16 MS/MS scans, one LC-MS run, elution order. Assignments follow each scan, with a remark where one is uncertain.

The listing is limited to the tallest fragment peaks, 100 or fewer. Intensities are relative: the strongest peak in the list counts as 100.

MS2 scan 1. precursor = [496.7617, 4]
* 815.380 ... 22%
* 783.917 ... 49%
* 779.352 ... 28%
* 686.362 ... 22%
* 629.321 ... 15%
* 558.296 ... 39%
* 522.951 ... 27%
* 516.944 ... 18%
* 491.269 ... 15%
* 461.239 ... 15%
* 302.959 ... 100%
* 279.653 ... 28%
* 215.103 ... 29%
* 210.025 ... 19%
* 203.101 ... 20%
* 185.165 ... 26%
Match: VDTTPNQGKKVEGAPTQGR at M+1
Conf.: very likely, 90%
Bonds covered: 5 of 18 | Protein match: Ribosome-binding protein 1 (RRBP1, Q9P2E9) | Taxon: Homo sapiens | Neutral mass: 1983.018 Da (M+1 peak)
Matched peaks: 461.239 -> y4, 558.296 -> y5, 279.653 -> y5^2, 686.362 -> y7, 783.917 -> y15^2, 522.951 -> y15^3, 215.103 -> b2, 203.101 -> int TT

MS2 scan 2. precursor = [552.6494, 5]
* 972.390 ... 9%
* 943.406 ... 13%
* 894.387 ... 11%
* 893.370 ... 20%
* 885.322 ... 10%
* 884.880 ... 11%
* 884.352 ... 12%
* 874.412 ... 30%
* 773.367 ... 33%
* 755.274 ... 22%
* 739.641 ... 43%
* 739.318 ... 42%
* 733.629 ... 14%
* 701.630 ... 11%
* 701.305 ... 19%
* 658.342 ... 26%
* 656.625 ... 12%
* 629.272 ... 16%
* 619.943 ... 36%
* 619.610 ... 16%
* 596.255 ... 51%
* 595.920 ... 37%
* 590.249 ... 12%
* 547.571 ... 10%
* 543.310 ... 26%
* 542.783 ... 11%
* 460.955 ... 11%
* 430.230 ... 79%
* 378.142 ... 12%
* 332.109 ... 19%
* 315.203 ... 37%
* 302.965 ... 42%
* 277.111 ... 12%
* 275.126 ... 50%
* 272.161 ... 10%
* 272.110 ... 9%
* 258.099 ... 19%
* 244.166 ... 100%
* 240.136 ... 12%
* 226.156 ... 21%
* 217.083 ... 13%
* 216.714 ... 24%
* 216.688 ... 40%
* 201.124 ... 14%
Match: HHYDSDEKSETRENGVTDDLDAPK at M+1
Conf.: likely, 75%
Runners-up: HHYDSDEKSETREN[+0.9840]GVTDDLDAPK (long shot, 15%)
Protein match: ATP-dependent RNA helicase DDX50 (DDX50, Q9BQ39) | Taxon: Homo sapiens | Neutral mass: 2758.211 Da (M+1 peak)
Matched peaks (first sequence): 244.166 -> y2, 315.203 -> y3, 430.230 -> y4, 543.310 -> y5, 272.161 -> y5^2, 658.342 -> y6, 773.367 -> y7, 874.412 -> y8, 275.126 -> b2, 277.111 -> b4^2, 755.274 -> b6, 378.142 -> b6^2, 893.370 -> b15^2, 595.920 -> b15^3, 226.156 -> y2-H2O, 201.124 -> int VT, 217.083 -> int SE, 332.109 -> int SDE, 596.255 -> b15^3 iso1

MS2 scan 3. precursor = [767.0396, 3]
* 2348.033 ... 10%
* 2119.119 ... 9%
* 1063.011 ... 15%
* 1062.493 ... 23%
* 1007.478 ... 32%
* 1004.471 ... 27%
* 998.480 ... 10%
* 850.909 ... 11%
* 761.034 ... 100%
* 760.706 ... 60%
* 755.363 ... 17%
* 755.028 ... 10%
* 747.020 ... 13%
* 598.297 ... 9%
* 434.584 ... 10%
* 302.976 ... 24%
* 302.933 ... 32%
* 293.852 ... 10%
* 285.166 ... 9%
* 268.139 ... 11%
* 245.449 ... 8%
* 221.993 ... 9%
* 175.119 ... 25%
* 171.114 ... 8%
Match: QRPSEERIC[+57.0215]NAVSSSHGLDR at M+1
Conf.: toss-up, 60%
Runners-up: something else (toss-up, 40%)
Neutral mass: 2298.097 Da (M+1 peak)
Matched peaks: 175.119 -> y1, 850.909 -> y15^2, 1007.478 -> y18^2, 285.166 -> b2, 598.297 -> b5, 1062.493 -> b19^2, 998.480 -> y18-H2O^2, 268.139 -> b2-NH3, 755.363 -> b13-H2O^2, 760.706 -> p-H2O^3, 761.034 -> p-NH3^3, 171.114 -> int AV

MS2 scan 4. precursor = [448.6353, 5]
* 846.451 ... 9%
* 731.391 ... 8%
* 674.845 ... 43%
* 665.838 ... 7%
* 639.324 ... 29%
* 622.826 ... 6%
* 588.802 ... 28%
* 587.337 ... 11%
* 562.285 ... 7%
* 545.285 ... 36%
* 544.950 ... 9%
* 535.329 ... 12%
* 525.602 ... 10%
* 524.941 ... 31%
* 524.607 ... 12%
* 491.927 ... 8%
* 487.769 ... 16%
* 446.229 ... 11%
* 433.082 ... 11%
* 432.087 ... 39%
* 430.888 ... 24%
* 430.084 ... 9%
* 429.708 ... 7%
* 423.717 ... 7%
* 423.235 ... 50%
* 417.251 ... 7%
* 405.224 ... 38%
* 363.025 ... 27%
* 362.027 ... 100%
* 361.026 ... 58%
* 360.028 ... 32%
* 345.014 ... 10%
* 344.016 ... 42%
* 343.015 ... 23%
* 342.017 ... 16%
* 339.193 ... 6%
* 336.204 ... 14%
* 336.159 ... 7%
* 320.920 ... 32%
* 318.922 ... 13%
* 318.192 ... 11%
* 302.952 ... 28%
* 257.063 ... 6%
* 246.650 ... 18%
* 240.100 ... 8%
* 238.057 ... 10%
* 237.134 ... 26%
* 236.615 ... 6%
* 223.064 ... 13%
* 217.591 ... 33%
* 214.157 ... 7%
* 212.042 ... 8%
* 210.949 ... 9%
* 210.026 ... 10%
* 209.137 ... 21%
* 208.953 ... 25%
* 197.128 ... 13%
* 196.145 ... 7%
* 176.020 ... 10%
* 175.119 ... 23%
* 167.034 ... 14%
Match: HVVSPEQIATSDKMQHFKR at M+1
Conf.: near certain, 99%
Bonds covered: 12 of 18 | Protein match: Zinc finger protein 644 (ZNF644, Q9H582) | Taxon: Homo sapiens | Neutral mass: 2238.140 Da (M+1 peak)
Matched peaks: 175.119 -> y1, 587.337 -> y4, 846.451 -> y6, 487.769 -> y7^2, 545.285 -> y8^2, 588.802 -> y9^2, 639.324 -> y10^2, 674.845 -> y11^2, 731.391 -> y12^2, 237.134 -> b2, 336.204 -> b3, 423.235 -> b4, 665.838 -> y11-H2O^2, 318.192 -> b3-H2O, 405.224 -> b4-H2O, 209.137 -> a2

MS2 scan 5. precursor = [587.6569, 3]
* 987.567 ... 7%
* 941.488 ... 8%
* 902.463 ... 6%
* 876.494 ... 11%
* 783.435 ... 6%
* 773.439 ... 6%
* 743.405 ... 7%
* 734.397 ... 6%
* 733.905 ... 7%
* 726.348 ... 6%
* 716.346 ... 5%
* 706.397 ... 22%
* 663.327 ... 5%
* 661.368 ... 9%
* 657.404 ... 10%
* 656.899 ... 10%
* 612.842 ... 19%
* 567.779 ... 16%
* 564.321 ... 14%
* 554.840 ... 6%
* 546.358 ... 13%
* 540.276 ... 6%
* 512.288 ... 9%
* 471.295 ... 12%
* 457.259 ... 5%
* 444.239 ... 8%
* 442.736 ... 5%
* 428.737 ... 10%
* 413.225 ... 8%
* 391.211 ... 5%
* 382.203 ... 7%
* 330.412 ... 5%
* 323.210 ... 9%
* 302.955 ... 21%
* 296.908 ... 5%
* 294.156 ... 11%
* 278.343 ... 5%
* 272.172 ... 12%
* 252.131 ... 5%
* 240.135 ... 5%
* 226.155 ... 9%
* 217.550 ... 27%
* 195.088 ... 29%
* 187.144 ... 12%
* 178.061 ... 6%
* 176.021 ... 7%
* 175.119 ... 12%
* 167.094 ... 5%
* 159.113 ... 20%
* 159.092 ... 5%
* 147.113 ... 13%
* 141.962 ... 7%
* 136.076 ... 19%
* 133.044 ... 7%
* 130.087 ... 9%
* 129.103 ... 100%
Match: GHVKLSDFGLC[+57.0215]TGLKK at M+1
Conf.: near certain, 99%
Bonds covered: 8 of 15 | Neutral mass: 1759.949 Da (M+1 peak)
Matched peaks: 147.113 -> y1, 546.358 -> y5, 706.397 -> y6, 876.494 -> y8, 512.288 -> y9^2, 733.905 -> y13^2, 783.435 -> y14^2, 195.088 -> b2, 294.156 -> b3, 442.736 -> b8^2, 941.488 -> b9, 129.103 -> y1-H2O, 130.087 -> y1-NH3, 167.094 -> a2, 133.044 -> imm. C(cam)

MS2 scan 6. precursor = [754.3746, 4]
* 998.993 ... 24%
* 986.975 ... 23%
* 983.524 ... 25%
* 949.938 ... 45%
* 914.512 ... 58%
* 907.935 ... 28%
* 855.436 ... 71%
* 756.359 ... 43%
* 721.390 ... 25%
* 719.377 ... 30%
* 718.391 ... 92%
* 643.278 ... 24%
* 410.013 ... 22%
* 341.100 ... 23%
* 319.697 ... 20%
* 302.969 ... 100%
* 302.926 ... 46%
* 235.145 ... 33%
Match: RNNEELVVSASC[+57.0215]KEPEQEPVPAQFQK at M+1
Conf.: very likely, 90%
Bonds covered: 7 of 25 | Protein match: Zinc finger protein 512 (ZNF512, Q96ME7) | Taxon: Homo sapiens | Neutral mass: 3013.469 Da (M+1 peak)
Matched peaks: 718.391 -> y6, 914.512 -> y8, 907.935 -> y15^2, 986.975 -> y17^2, 643.278 -> b5, 756.359 -> b6, 855.436 -> b7

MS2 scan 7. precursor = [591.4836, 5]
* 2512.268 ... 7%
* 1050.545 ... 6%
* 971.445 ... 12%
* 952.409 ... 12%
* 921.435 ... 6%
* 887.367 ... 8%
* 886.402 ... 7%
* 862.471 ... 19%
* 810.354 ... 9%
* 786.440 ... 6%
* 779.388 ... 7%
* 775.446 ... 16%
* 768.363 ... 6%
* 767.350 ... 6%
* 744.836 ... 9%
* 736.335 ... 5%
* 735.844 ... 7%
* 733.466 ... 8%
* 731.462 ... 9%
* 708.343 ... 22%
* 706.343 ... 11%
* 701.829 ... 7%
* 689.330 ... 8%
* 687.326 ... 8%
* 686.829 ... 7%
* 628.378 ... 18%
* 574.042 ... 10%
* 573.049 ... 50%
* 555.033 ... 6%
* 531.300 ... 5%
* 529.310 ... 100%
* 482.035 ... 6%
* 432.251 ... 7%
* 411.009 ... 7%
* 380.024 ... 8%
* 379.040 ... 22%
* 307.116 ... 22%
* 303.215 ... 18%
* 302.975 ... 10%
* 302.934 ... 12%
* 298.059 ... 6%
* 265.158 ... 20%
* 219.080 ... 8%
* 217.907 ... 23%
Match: MSSEMHSLHNHLQSPWSTSFVPEKR at M+1
Conf.: very likely, 90%
Bonds covered: 9 of 24 | Protein match: ORC ubiquitin ligase 1 (OBI1, Q5W0B1) | Taxon: Homo sapiens | Neutral mass: 2952.382 Da (M+1 peak)
Matched peaks: 303.215 -> y2, 432.251 -> y3, 529.310 -> y4, 265.158 -> y4^2, 628.378 -> y5, 775.446 -> y6, 862.471 -> y7, 1050.545 -> y9, 219.080 -> b2, 810.354 -> b14^2

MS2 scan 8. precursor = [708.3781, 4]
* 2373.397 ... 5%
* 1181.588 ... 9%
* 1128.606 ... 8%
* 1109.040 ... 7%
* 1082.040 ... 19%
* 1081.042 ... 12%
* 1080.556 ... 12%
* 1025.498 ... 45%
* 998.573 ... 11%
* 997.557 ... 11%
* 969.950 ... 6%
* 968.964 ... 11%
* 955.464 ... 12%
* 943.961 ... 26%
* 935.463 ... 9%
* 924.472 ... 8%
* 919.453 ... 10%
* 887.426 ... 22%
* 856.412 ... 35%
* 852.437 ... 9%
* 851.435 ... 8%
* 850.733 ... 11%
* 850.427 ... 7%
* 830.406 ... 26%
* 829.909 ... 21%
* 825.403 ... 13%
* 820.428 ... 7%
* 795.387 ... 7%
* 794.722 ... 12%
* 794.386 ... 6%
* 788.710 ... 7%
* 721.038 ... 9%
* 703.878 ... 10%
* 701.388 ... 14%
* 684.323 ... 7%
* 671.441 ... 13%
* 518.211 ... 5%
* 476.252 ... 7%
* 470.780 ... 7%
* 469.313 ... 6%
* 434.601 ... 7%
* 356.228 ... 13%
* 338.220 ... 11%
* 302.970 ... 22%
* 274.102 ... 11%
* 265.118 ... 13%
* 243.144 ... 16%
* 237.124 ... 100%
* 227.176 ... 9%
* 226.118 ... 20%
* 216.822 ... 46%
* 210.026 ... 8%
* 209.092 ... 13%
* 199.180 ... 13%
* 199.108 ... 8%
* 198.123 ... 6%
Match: NKLISNPTNFNHIAHMGPGDGIQILK at M+1
Conf.: very likely, 85%
Runners-up: something else (long shot, 15%)
Bonds covered: 9 of 25 | Protein match: Serine/threonine-protein kinase MRCK alpha (CDC42BPA, Q5VT25) | Taxon: Homo sapiens | Neutral mass: 2829.483 Da (M+1 peak)
Matched peaks: 671.441 -> y6, 470.780 -> y9^2, 997.557 -> y10, 1128.606 -> y11, 924.472 -> y17^2, 1080.556 -> y20^2, 243.144 -> b2, 356.228 -> b3, 469.313 -> b4, 851.435 -> b15^2, 226.118 -> b2-NH3, 338.220 -> b3-H2O, 703.878 -> p-NH3^4

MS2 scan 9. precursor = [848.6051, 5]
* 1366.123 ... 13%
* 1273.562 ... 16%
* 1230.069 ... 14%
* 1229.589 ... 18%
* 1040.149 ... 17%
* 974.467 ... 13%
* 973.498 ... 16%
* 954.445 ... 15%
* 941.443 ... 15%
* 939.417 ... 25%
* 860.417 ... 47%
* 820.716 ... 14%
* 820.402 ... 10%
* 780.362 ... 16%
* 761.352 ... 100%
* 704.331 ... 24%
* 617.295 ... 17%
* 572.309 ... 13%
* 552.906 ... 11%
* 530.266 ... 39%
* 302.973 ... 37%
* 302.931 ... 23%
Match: TPPPRPSPLEAGSDGC[+57.0215]EEPKQQVSWEQEFLVGSSPGGSGR at M+2
Conf.: very likely, 85%
Runners-up: something else (long shot, 15%)
Bonds covered: 10 of 39 | Protein match: Spindlin interactor and repressor of chromatin-binding protein (SPINDOC, Q9BUA3) | Taxon: Homo sapiens | Neutral mass: 4237.989 Da (M+2 peak)
Matched peaks: 530.266 -> y6, 617.295 -> y7, 704.331 -> y8, 761.352 -> y9, 860.417 -> y10, 973.498 -> y11, 572.309 -> b11^2, 939.417 -> b18^2, 1229.589 -> b23^2, 1366.123 -> b25^2

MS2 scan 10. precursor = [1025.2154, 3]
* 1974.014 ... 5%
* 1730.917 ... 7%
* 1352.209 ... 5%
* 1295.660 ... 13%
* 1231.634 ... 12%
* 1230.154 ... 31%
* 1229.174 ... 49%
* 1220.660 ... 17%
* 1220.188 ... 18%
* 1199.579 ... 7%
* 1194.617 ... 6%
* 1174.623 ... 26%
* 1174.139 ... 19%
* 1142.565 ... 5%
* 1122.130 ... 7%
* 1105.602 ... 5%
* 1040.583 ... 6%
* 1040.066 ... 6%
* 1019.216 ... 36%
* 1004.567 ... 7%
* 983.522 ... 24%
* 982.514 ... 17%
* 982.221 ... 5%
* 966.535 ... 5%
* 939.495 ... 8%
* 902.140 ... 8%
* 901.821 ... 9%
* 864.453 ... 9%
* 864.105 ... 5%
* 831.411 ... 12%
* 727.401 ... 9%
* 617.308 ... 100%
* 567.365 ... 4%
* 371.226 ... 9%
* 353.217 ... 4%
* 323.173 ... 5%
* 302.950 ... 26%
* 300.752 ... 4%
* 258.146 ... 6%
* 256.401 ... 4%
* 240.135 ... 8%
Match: EKLIQDHMAKLQLNLRPVDVDPECLR
Conf.: very likely, 90%
Error: +1.0 ppm | Bonds covered: 12 of 25 | Protein match: Histone acetyltransferase KAT6A (KAT6A, Q92794) | Taxon: Homo sapiens | Neutral mass: 3072.624 Da
Matched peaks: 617.308 -> y5, 831.411 -> y7, 1142.565 -> y10, 1004.567 -> y17^2, 1040.066 -> y18^2, 1105.602 -> y19^2, 1174.139 -> y20^2, 1231.634 -> y21^2, 1295.660 -> y22^2, 1352.209 -> y23^2, 258.146 -> b2, 371.226 -> b3, 727.401 -> b6, 864.453 -> b7, 1194.617 -> b10, 966.535 -> b16^2, 1122.130 -> b19^2, 1229.174 -> b21^2, 240.135 -> b2-H2O, 353.217 -> b3-H2O, 1220.660 -> b21-NH3^2, 1019.216 -> p-H2O^3

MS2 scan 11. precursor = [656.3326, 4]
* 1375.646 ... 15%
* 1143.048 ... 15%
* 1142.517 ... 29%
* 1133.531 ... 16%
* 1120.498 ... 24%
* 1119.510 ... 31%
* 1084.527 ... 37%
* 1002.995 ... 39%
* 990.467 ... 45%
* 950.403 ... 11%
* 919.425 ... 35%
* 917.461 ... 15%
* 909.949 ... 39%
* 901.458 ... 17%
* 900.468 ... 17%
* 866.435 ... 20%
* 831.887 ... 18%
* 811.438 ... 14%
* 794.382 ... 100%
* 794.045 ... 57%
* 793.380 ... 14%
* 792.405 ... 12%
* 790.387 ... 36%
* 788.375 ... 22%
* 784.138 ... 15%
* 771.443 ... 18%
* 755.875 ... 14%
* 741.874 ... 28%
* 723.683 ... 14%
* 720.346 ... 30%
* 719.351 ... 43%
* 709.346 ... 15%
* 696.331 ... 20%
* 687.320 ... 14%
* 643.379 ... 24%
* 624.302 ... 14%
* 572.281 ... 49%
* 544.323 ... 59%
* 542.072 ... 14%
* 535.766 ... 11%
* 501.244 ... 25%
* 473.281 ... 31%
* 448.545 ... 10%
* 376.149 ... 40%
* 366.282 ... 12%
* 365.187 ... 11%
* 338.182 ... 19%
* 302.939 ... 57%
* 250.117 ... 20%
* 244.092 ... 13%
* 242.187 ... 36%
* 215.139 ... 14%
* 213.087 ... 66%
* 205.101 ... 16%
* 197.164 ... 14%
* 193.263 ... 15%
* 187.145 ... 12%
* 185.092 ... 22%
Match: LKPDYWSDKLQKEAEAFAYYR at M+1
Conf.: near certain, 99%
Bonds covered: 15 of 20 | Protein match: MAX gene-associated protein (MGA, Q8IWI9) | Taxon: Homo sapiens | Neutral mass: 2621.301 Da (M+1 peak)
Matched peaks: 338.182 -> y2, 501.244 -> y3, 572.281 -> y4, 719.351 -> y5, 790.387 -> y6, 919.425 -> y7, 990.467 -> y8, 1119.510 -> y9, 624.302 -> y10^2, 1375.646 -> y11, 866.435 -> y14^2, 909.949 -> y15^2, 1002.995 -> y16^2, 1084.527 -> y17^2, 794.045 -> y19^3, 242.187 -> b2, 1133.531 -> y18-NH3^2, 376.149 -> int PDY, 794.382 -> y19^3 iso1

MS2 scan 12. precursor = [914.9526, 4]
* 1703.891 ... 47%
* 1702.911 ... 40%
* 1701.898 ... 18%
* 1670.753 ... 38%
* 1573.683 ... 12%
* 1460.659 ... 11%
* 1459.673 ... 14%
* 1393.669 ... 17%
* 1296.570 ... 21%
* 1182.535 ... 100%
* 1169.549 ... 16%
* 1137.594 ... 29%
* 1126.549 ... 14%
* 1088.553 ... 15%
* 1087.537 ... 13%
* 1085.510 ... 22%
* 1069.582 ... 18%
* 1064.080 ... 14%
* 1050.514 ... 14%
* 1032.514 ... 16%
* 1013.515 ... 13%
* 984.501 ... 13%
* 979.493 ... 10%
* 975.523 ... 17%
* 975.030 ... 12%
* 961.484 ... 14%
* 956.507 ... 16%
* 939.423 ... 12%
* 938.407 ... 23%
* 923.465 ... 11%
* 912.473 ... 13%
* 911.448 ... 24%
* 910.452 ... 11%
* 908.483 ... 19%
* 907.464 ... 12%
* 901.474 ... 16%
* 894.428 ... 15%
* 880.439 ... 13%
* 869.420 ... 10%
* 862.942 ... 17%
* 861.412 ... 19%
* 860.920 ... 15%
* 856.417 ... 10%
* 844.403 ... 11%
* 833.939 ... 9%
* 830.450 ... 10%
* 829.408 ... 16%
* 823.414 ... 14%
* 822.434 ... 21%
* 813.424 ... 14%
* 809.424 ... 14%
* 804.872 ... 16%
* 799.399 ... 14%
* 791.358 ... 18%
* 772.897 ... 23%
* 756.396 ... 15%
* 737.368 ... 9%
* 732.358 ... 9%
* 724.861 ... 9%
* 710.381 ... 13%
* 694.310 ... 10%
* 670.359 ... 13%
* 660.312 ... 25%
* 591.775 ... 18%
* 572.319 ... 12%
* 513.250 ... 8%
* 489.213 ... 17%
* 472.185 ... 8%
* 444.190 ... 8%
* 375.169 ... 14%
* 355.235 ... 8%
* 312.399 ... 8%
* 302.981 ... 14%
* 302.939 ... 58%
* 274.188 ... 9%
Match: QLIC[+57.0215]LVQEPHSAPAVVAATPNYNPFFMNEQNR at M+1
Conf.: very likely, 90%
Bonds covered: 12 of 31 | Protein match: TGF-beta-activated kinase 1 and MAP3K7-binding protein 3 (TAB3, Q8N5C8) | Taxon: Homo sapiens | Neutral mass: 3655.781 Da (M+1 peak)
Matched peaks: 660.312 -> y5, 791.358 -> y6, 938.407 -> y7, 1182.535 -> y9, 591.775 -> y9^2, 1296.570 -> y10, 1573.683 -> y12, 1670.753 -> y13, 355.235 -> b3, 984.501 -> b8, 737.368 -> b13^2, 772.897 -> b14^2, 822.434 -> b15^2, 710.381 -> b6-NH3, 813.424 -> b15-H2O^2, 910.452 -> p-NH3^4, 375.169 -> int PNY, 489.213 -> int PNYN

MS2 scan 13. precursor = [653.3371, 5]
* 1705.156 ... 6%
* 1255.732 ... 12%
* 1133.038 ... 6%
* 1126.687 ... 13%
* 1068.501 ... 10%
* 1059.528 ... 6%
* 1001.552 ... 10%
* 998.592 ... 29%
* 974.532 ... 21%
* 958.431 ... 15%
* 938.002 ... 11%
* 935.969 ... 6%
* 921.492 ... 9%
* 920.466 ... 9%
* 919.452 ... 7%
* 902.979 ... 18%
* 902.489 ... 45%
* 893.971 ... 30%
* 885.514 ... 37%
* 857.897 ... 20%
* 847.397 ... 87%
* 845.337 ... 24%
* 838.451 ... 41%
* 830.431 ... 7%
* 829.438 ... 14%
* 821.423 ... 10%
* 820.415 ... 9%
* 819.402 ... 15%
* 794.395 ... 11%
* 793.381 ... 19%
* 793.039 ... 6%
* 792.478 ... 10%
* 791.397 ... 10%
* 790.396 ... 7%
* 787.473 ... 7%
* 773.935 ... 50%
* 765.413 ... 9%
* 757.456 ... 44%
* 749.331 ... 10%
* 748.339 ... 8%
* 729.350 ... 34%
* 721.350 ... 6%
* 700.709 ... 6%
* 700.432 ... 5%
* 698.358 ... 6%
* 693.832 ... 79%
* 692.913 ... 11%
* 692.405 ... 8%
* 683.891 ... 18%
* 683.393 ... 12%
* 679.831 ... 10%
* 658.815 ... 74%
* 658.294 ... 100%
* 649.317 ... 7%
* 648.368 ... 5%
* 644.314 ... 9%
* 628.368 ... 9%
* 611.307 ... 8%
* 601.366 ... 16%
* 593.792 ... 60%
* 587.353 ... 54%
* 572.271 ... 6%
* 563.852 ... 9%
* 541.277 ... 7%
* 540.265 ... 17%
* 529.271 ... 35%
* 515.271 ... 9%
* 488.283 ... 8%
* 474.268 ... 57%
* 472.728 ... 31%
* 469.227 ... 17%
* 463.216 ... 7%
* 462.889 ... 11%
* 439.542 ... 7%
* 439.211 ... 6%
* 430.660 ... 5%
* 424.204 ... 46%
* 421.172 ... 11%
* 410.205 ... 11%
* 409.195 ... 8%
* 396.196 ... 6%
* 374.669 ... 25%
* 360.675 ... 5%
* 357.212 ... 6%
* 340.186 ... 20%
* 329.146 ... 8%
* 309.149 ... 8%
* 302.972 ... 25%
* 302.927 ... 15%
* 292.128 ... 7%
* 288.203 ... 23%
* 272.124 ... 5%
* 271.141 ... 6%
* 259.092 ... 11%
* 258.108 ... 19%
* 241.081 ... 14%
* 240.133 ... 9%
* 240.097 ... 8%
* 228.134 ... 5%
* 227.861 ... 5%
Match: HRDHAMVPLEEAAQEYQEKLQVALGELR at M+2
Conf.: near certain, 99%
Bonds covered: 21 of 27 | Protein match: E3 ubiquitin-protein ligase TRIM21 (TRIM21, P19474) | Taxon: Homo sapiens | Neutral mass: 3261.649 Da (M+2 peak)
Matched peaks: 288.203 -> y2, 474.268 -> y4, 587.353 -> y5, 757.456 -> y7, 885.514 -> y8, 998.592 -> y9, 1126.687 -> y10, 563.852 -> y10^2, 1255.732 -> y11, 628.368 -> y11^2, 692.405 -> y12^2, 773.935 -> y13^2, 838.451 -> y14^2, 902.489 -> y15^2, 938.002 -> y16^2, 409.195 -> b3, 309.149 -> b5^2, 748.339 -> b6, 374.669 -> b6^2, 847.397 -> b7, 424.204 -> b7^2, 472.728 -> b8^2, 529.271 -> b9^2, 593.792 -> b10^2, 396.196 -> b10^3, 439.211 -> b11^3, 693.832 -> b12^2, 462.889 -> b12^3, 729.350 -> b13^2, 793.381 -> b14^2, 857.897 -> b15^2, 572.271 -> b15^3, 683.393 -> y12-H2O^2, 683.891 -> y12-NH3^2, 765.413 -> y13-NH3^2, 829.438 -> y14-H2O^2, 893.971 -> y15-NH3^2, 649.317 -> b11-H2O^2, 819.402 -> a7, 228.134 -> int QV, 240.097 -> int QE-H2O, 241.081 -> int EE-H2O, 258.108 -> int QE, 259.092 -> int EE, 271.141 -> int AAQ, 272.124 -> int EAA, 292.128 -> int YQ, 329.146 -> int AQE, 340.186 -> int PLE, 421.172 -> int QEY, 469.227 -> int PLEE, 540.265 -> int PLEEA, 611.307 -> int PLEEAA, 439.542 -> b11^3 iso1, 692.913 -> y12^2 iso1

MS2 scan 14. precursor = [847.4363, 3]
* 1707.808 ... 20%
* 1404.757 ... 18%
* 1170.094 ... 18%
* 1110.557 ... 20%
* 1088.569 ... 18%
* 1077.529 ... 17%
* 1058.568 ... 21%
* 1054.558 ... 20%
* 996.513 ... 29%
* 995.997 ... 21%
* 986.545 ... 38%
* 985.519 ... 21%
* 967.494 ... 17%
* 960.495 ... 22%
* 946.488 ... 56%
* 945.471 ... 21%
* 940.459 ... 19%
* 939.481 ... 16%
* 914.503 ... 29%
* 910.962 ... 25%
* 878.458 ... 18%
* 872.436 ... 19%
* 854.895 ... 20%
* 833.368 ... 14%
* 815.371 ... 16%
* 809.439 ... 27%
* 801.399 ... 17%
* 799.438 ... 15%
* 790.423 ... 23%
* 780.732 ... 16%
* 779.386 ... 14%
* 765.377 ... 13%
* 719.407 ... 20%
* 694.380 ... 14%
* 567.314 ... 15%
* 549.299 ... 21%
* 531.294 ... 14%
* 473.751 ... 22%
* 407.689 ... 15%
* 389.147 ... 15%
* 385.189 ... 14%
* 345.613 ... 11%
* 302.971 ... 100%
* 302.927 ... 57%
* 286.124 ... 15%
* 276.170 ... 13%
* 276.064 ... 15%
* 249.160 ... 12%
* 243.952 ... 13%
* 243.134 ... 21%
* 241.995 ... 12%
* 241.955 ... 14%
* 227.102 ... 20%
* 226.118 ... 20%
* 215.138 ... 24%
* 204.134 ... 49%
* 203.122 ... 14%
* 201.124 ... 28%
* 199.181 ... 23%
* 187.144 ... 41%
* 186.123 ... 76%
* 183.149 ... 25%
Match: SLGKYGIIC[+57.0215]MEDLIHEIYTVGK at M+1
Conf.: very likely, 90%
Bonds covered: 10 of 21 | Protein match: Large ribosomal subunit protein uL30 (RPL7, P18124) | Taxon: Homo sapiens | Neutral mass: 2539.287 Da (M+1 peak)
Matched peaks: 204.134 -> y2, 567.314 -> y5, 809.439 -> y7, 946.488 -> y8, 473.751 -> y8^2, 1707.808 -> y14, 910.962 -> y15^2, 967.494 -> y16^2, 995.997 -> y17^2, 1077.529 -> y18^2, 1170.094 -> y20^2, 201.124 -> b2, 549.299 -> b5, 719.407 -> b7, 186.123 -> y2-H2O, 765.377 -> y13-H2O^2, 531.294 -> b5-H2O, 1110.557 -> b19-NH3^2

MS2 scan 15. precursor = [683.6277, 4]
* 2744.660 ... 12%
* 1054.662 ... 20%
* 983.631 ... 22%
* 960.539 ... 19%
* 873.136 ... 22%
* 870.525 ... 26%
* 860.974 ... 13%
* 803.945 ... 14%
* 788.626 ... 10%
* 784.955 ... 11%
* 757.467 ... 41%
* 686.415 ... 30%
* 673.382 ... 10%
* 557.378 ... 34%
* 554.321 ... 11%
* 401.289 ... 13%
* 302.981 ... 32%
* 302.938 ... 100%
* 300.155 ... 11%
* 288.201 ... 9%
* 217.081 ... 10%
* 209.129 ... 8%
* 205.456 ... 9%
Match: LGETDEEKLFVETGKALLAEGVILR at M+1
Conf.: very likely, 90%
Bonds covered: 10 of 24 | Protein match: Small ribosomal subunit protein mS23 (MRPS23, Q9Y3D9) | Taxon: Homo sapiens | Neutral mass: 2730.482 Da (M+1 peak)
Matched peaks: 288.201 -> y2, 401.289 -> y3, 557.378 -> y5, 686.415 -> y6, 757.467 -> y7, 870.525 -> y8, 983.631 -> y9, 1054.662 -> y10, 873.136 -> y24^3, 300.155 -> b3, 217.081 -> int TD

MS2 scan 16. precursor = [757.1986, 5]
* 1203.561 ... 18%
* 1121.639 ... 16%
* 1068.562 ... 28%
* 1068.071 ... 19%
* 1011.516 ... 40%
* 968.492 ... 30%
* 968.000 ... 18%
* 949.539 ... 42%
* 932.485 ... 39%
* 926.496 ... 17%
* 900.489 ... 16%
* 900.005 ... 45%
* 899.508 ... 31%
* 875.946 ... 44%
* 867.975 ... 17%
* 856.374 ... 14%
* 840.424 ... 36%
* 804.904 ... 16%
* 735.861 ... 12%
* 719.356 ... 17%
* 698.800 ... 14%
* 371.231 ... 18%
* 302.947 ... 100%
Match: SGEKPLLGGSLMEYAILSAIAAMNEPKTC[+57.0215]STTALKK at M+1
Conf.: toss-up, 60%
Runners-up: something else (toss-up, 40%)
Neutral mass: 3780.957 Da (M+1 peak)
Matched peaks: 804.904 -> y14^2, 840.424 -> y15^2, 875.946 -> y16^2, 932.485 -> y17^2, 968.000 -> y18^2, 1011.516 -> y19^2, 1068.071 -> y20^2, 926.496 -> b10

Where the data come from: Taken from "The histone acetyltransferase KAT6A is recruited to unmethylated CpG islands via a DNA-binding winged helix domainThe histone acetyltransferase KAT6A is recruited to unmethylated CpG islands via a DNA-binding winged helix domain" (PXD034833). Taxon: Homo sapiens. Affinity purification–mass spectrometry to identify interaction partners of the histone acetyltransferase KAT6A. FLAG-HA-tagged wild-type KAT6A, a winged helix WH1 KQ-AA DNA-binding mutant and a FLAG-HA-GFP control were stably expressed in HEK293 cells and immunoprecipitated, in biological triplicates. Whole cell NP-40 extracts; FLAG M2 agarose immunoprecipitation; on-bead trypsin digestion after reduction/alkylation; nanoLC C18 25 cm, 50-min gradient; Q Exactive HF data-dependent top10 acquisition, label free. Sample details: strain: HEK293; material: cells; extract: FLAG immunoprecipitation. The digestion used trypsin. Data were collected with HCD fragmentation on Q Exactive HF.